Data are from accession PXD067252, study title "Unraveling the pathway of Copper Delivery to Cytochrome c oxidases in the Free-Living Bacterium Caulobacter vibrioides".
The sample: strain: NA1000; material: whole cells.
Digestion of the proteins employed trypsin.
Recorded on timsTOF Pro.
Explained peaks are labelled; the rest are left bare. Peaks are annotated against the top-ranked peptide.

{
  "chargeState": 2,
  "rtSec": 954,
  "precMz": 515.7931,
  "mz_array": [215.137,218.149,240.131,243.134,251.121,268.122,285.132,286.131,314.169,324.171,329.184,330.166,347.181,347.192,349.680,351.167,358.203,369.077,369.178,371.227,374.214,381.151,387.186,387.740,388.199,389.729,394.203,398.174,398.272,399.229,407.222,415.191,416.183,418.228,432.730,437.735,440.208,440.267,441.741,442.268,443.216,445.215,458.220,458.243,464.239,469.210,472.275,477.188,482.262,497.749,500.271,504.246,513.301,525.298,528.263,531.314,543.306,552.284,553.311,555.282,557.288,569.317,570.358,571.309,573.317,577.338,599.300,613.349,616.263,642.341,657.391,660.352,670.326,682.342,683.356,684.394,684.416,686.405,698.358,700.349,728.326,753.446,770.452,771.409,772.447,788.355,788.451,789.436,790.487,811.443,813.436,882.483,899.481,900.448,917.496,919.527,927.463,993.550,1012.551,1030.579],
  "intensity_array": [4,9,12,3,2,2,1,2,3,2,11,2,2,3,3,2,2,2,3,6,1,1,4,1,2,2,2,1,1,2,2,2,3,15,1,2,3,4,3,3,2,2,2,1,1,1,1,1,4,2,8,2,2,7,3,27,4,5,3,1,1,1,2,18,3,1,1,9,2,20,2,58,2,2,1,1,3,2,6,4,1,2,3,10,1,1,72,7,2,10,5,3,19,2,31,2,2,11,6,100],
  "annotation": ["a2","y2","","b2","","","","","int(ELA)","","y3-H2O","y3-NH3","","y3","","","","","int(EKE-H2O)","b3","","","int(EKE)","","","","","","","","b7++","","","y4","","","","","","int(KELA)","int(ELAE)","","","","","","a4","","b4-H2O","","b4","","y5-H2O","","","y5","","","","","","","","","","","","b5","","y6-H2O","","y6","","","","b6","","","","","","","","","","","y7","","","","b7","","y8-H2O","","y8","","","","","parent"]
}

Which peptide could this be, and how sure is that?
LEKELAEAK, probability 99%
Probable co-eluting peptide: FAIEEHRK [z=2] - 569.317 is y4 | 698.358 is y5 | 811.443 is y6 | 882.483 is y7